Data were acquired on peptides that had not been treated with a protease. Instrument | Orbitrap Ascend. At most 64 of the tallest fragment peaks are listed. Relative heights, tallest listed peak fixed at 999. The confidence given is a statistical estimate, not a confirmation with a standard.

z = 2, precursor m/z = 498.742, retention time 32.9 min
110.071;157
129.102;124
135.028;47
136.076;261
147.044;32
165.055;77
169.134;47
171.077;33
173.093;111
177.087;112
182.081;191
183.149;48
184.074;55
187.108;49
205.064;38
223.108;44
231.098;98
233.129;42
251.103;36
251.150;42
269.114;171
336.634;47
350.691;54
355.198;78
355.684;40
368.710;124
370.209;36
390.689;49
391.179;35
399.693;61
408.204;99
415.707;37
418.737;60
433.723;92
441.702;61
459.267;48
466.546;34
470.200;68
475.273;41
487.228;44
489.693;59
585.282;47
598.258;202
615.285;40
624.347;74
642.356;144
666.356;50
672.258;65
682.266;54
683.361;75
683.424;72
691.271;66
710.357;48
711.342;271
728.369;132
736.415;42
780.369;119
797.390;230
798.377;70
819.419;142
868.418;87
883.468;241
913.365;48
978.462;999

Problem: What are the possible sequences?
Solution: QSDRQLSY (confidence 99%)

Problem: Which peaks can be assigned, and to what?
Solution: 136.076 = immonium Y, 182.081 = y1, 251.103 = y2-H2O, 269.114 = y2, 355.684 = b6-H2O^2+, 399.693 = b7-NH3^2+, 408.204 = b7^2+, 470.200 = b4-NH3, 487.228 = b4, 598.258 = b5-NH3, 615.285 = b5, 666.356 = y5, 710.357 = b6-H2O, 711.342 = b6-NH3, 728.369 = b6, 797.390 = b7-H2O, 798.377 = b7-NH3, 868.418 = y7

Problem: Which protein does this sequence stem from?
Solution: 3'-5' exoribonuclease HELZ2 (HELZ2, Q9BYK8), residues 1698 to 1705.

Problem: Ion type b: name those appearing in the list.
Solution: b4, b5, b6 and b7.

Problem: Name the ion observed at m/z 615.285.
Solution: That peak, m/z 615.285, is b5: the first 5 residues (QSDRQ), charge 1+.